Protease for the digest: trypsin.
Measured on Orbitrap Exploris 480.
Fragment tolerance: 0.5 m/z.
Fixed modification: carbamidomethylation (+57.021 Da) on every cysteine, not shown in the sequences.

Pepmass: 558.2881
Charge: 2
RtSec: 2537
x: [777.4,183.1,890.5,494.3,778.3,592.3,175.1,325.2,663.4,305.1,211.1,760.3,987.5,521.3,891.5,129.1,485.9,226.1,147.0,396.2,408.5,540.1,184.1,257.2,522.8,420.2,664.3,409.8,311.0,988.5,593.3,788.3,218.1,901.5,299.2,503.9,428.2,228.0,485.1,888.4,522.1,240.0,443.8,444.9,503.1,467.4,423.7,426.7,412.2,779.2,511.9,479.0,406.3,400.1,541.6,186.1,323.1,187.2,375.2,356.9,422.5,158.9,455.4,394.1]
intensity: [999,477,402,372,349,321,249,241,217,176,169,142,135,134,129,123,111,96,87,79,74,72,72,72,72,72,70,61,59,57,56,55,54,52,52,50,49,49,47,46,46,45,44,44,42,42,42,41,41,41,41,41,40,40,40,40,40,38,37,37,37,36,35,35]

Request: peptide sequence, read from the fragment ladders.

The precursor at m/z 558.2881, charge 2+, has a neutral mass of 1114.562 Da.

Here is the y series, read from the C-terminus and starting from water plus a proton (19.018):
y1 147.0: +128.0 = K/Q
y2 218.1: +71.1 = A
y3 305.1: +87.0 = S
y4 420.2: +115.1 = D
y5 521.3: +101.1 = T
y6 592.3: +71.0 = A
y7 663.4: +71.1 = A
y8 777.4: +114.0 = N
y9 890.5: +113.1 = L/I
y10 987.5: +97.0 = P
End of the y ladder to MH+: 128.1 = possibly K/Q, or A + G (order not shown)

b series read N-terminus first; origin at a proton (1.007):
b ion 129.1: +128.1 = possibly K/Q, or A + G (order not shown)
b ion 226.1: +97.0 = P

Combined: [128.1]PLNAATDSA(K/Q). These steps give only the mass of each gap. L = Leu or Ile.

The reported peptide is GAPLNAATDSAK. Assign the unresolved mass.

Gap 128.1 -> GA (128.059)
Whole peptide: calculated 1114.562 Da, measured 1114.562.

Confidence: 99%
Labelled peaks:
147.0,y1
218.1,y2
305.1,y3
420.2,y4
521.3,y5
592.3,y6
663.4,y7
777.4,y8
890.5,y9
987.5,y10
494.3,y10(2+)
129.1,b2
226.1,b3
760.3,y8-NH3
593.3,y6 isotope
664.3,y7 isotope
778.3,y8 isotope
891.5,y9 isotope
988.5,y10 isotope